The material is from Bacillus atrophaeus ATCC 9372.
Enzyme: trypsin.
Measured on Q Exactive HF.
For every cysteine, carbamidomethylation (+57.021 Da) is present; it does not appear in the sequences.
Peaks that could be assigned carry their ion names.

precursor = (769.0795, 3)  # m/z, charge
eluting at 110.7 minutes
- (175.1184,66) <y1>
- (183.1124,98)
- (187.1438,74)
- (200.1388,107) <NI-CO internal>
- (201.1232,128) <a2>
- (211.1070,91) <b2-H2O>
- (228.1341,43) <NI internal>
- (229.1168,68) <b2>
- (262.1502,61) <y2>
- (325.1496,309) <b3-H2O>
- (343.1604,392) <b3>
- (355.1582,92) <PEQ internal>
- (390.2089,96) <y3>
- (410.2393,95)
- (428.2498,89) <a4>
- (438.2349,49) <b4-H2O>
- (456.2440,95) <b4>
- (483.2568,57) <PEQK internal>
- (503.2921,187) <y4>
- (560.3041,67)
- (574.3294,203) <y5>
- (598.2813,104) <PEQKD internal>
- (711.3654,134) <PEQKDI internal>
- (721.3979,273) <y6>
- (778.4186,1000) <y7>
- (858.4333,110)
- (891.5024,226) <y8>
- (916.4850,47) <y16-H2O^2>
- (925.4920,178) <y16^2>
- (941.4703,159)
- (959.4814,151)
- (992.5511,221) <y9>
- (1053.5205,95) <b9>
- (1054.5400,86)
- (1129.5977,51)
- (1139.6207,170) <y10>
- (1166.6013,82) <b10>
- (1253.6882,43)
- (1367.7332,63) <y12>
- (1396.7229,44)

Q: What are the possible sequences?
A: EVNIPEQKDIFTIGFAIQSR [99%]

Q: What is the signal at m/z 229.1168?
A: m/z 229.1168 is identified as b2, representing the first 2 residues (EV), charge 1+.

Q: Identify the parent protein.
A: Pyruvate carboxylase (BATR1942_05205, A0ABM5LVT0), residues 330 to 349.

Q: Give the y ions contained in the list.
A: y1, y2, y3, y4, y5, y6, y7, y8, y9, y10, y12 and y16.

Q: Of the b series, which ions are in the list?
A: b2, b3, b4, b9 and b10.